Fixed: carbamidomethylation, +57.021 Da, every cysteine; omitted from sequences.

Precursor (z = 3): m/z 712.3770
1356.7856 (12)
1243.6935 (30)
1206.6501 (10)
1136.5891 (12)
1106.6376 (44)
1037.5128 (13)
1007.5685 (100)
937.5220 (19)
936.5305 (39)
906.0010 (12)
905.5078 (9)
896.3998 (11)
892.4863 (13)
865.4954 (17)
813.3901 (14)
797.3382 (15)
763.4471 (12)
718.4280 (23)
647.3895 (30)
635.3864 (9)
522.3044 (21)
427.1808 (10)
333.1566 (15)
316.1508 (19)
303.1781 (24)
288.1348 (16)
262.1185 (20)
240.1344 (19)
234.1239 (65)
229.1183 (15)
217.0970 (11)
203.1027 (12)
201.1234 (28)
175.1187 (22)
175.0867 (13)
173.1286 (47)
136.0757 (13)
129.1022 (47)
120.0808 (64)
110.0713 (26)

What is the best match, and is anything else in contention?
{"NFAM[+15.9949]DLALHVAAFAPVYLR": "99%"}

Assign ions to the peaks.
110.0713 = immonium H, 120.0808 = immonium F, 136.0757 = immonium Y, 175.1187 = y1, 201.1234 = internal DL-CO, 229.1183 = internal DL, 234.1239 = a2, 262.1185 = b2, 333.1566 = b3, 647.3895 = y5, 718.4280 = y6, 865.4954 = y7, 936.5305 = y8, 937.5220 = y8 isotope, 1007.5685 = y9, 1106.6376 = y10, 1243.6935 = y11, 1356.7856 = y12

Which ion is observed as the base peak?
What appears at m/z 1007.5685 is y9, namely the last 9 residues (AAFAPVYLR), charge 1+.

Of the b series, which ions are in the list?
b2 and b3.

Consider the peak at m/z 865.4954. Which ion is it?
m/z 865.4954, ion y7, the last 7 residues (FAPVYLR), charge 1+.

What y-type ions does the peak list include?
y1, y5, y6, y7, y8, y9, y10, y11 and y12.